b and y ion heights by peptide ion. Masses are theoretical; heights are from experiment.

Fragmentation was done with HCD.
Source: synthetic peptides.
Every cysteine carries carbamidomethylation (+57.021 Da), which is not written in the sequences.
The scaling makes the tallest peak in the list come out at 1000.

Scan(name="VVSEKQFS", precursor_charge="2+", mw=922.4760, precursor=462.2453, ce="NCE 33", data=[(106.05,280,"y1"),(199.14,880,"b2"),(253.12,140,"y2"),(381.18,260,"y3"),(509.27,700,"y4"),(638.31,140,"y5"),(671.37,190,"b6"),(725.35,1000,"y6"),(824.41,160,"y7")])

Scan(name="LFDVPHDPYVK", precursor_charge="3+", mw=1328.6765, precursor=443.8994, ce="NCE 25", data=[(147.11,80,"y1"),(246.18,40,"y2"),(261.16,80,"b2"),(376.19,20,"b3"),(379.70,90,"y6^2"),(428.22,1000,"y7^2"),(477.76,150,"y8^2"),(506.30,320,"y4"),(535.27,330,"y9^2"),(608.80,530,"y10^2"),(621.32,70,"y5"),(758.38,60,"y6"),(855.44,300,"y7")])

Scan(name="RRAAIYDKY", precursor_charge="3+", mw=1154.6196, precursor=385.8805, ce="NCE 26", data=[(182.08,270,"y1"),(284.69,30,"b5^2"),(310.18,50,"y2"),(366.22,80,"b6^2"),(423.73,1000,"b7^2"),(425.20,10,"y3"),(487.78,620,"b8^2"),(588.27,20,"y4")])

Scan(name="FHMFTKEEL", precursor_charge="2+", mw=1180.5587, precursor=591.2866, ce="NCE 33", data=[(132.10,90,"y1"),(285.13,1000,"b2"),(416.18,320,"b3"),(461.22,70,"b7^2"),(517.75,290,"y8^2"),(518.28,160,"y4"),(525.74,40,"b8^2"),(563.24,60,"b4"),(619.33,150,"y5"),(664.29,60,"b5"),(792.39,20,"b6"),(897.44,190,"y7"),(921.43,20,"b7"),(1034.50,20,"y8"),(1050.47,20,"b8")])

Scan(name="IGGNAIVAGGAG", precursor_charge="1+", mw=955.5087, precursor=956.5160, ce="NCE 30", data=[(228.13,100,"b3"),(332.16,160,"y5"),(342.18,160,"b4"),(413.21,1000,"b5"),(431.22,230,"y6"),(526.30,440,"b6"),(625.37,180,"b7"),(696.40,140,"b8"),(881.48,130,"b11")])

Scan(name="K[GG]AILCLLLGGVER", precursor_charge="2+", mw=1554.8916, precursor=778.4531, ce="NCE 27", data=[(175.12,140,"y1"),(304.16,50,"y2"),(314.18,340,"b2"),(427.27,720,"b3"),(460.25,120,"y4"),(517.27,580,"y5"),(540.35,320,"b4"),(630.36,400,"y6"),(700.38,100,"b5"),(743.44,290,"y7"),(813.47,140,"b6"),(856.53,230,"y8"),(926.55,230,"b7"),(1016.56,730,"y9"),(1039.63,330,"b8"),(1096.65,90,"b9"),(1129.64,1000,"y10"),(1242.72,710,"y11"),(1313.76,150,"y12"),(1381.79,70,"b12")])

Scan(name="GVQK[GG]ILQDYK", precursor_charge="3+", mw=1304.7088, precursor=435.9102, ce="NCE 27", data=[(147.11,220,"y1"),(157.10,360,"b2"),(264.15,140,"b4^2"),(285.16,180,"b3"),(310.18,870,"y2"),(320.69,20,"b5^2"),(333.68,60,"y5^2"),(390.22,10,"y6^2"),(425.20,380,"y3"),(511.29,150,"y7^2"),(527.29,320,"b4"),(553.26,700,"y4"),(640.38,310,"b5"),(666.35,1000,"y5"),(753.46,20,"b6"),(779.43,290,"y6")])

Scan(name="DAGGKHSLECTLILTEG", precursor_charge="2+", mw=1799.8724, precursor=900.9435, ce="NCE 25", data=[(187.07,130,"b2"),(205.08,60,"y2"),(306.13,190,"y3"),(419.21,180,"y4"),(429.21,20,"b5"),(528.23,20,"b10^2"),(532.30,70,"y5"),(578.76,130,"b11^2"),(635.30,640,"b12^2"),(645.38,20,"y6"),(653.30,20,"b7"),(691.84,1000,"b13^2"),(748.38,600,"b14^2"),(766.38,50,"b8"),(798.91,430,"b15^2"),(807.91,30,"y15^2"),(843.43,70,"y16^2"),(863.43,330,"b16^2"),(895.43,80,"b9"),(1055.46,40,"b10"),(1156.51,30,"b11"),(1269.59,120,"b12"),(1382.67,160,"b13"),(1495.76,30,"b14")])